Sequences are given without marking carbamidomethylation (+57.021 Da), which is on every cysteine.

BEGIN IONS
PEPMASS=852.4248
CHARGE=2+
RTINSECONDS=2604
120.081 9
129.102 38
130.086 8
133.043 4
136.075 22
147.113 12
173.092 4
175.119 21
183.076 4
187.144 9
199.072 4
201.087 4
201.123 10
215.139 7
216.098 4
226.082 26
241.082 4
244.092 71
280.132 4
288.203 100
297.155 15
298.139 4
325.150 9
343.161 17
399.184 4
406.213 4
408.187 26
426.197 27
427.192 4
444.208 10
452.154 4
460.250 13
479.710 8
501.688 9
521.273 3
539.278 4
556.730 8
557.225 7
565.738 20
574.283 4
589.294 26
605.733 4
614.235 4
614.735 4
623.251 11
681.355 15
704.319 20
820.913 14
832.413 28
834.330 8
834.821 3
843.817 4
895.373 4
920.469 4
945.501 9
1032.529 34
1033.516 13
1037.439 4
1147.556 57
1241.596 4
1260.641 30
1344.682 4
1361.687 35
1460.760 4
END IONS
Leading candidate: ENVTIDSIKDEGDLR
Confidence in the match: 0.99
Theoretical neutral mass: 1702.8374 Da
Precursor error: -1.4 ppm
Intensity explained: 63%
From protein: Pleckstrin homology domain-containing family F member 2 (PLEKHF2, Q9H8W4)
Location: 83-97
Assignments:
288.203	y2
244.092	b2
1147.556	y10
1361.687	y12
1032.529	y9
1260.641	y11
832.413	y7
426.197	b4-H2O
589.294	y5
226.082	b2-H2O
175.119	y1
704.319	y6
343.161	b3
460.250	y4
201.123	internal VT
444.208	b4
325.150	b3-H2O
187.144	internal TI-CO
945.501	y8
215.139	internal TI
1460.760	y13
574.283	y10++
539.278	b5-H2O
216.098	a2

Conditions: The sample was sourced from Homo sapiens. Conditions of this sample: clinical group: rheumatoid arthritis; material: CD14+ monocytes; treatment: tocilizumab; time: 4 months; method: LC-MS/MS Q Exactive. Peptides were fragmented with HCD.